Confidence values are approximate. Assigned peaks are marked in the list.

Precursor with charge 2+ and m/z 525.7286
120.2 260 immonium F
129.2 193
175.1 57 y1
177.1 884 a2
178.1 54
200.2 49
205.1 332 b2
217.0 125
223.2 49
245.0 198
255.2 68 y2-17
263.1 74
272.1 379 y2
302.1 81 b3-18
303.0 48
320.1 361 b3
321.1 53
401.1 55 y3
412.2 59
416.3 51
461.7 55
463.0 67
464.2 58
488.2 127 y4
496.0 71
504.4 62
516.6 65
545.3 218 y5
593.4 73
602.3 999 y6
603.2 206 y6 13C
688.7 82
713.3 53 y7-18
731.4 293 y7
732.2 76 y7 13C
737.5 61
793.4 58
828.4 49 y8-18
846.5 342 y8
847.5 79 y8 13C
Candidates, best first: {"GFDEGGSEPR": 0.99}
Chemical formula: C43H63N13O18
Calculated mass: 1049.4414 Da
Backbone bonds with an ion: 8 of 9

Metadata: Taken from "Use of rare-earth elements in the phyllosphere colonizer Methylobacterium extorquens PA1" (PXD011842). Organism(s): Methylorubrum extorquens PA1. Recorded for this sample: strain: PA1; material: bacterial cells. Proteolytic enzyme: trypsin. Data were collected with HCD fragmentation on Orbitrap Fusion. Fragments were measured at unit resolution, so match them within 0.5 m/z.